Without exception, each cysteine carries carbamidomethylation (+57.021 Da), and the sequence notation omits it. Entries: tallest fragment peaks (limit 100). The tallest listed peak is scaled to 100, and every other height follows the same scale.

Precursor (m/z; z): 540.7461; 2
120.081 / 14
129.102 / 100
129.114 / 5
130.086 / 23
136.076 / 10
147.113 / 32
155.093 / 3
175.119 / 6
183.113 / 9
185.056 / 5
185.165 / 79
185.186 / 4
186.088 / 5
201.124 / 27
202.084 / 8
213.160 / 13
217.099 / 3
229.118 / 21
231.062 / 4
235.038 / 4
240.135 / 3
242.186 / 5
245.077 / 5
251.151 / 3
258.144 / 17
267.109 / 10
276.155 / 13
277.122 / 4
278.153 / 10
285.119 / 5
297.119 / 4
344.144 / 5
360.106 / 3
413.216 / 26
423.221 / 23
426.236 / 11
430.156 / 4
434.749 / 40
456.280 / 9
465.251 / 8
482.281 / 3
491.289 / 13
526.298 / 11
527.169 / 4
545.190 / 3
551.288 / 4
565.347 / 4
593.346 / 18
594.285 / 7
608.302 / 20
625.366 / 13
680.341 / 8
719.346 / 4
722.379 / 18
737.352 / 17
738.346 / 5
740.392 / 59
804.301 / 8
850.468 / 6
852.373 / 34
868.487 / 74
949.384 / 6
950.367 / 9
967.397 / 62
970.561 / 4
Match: IDDEGQFEK, high, 99%
Modifications: none; Calculated mass: 1079.4771 Da; Error: +0.5 ppm; Cleavages seen: 8 of 8; Order not shown by the fragments: none
Fragment annotation: imm F 120.08, y1-H2O 129.10, y1-NH3 130.09, y1 147.11, a2 201.12, b2 229.12, y2-H2O 258.14, y2 276.16, b3 344.14, int. DDE 360.11, y3 423.22, int. DEGQ 430.16, y4 551.29, y5 608.30, y6 737.35, y7 852.37, y8-H2O 949.38, y8-NH3 950.37, y8 967.40
Looks chimeric with: VIKDVLHEK/2 at m/z 540.82, with b2 213.16, y3 413.22, b4 456.28, y4 526.30, y5 625.37, y6 740.39, y7 868.49

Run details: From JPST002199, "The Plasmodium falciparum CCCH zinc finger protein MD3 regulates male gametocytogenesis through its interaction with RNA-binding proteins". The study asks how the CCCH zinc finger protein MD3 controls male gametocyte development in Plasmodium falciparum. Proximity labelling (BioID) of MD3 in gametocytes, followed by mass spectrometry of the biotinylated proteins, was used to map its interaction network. Sample details: organism: Plasmodium falciparum. Protein cleavage by trypsin. Fragment ions were generated by HCD.